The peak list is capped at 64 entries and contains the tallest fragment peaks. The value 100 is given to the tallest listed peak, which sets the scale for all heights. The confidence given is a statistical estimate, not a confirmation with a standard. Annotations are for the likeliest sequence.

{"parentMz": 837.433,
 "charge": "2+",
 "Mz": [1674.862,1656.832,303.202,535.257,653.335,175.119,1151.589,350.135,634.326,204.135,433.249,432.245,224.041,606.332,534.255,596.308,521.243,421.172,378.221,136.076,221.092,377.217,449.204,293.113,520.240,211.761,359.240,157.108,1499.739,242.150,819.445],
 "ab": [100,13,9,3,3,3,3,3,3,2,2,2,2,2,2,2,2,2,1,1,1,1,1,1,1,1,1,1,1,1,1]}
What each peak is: 157.108 y1-18, 175.119 y1, 359.240 y3, 535.257 b10-18(2+), 1499.739 b14
Putative IDs:
1. RNAENISSQSVEIAR 0.60
Measured neutral mass: 1672.851 Da

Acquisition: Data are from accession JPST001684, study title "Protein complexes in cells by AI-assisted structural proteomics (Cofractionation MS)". The origin of the sample is Bacillus subtilis subsp. subtilis str. 168. The sample: strain: 168. The protease used was trypsin. Which instrument? Q Exactive.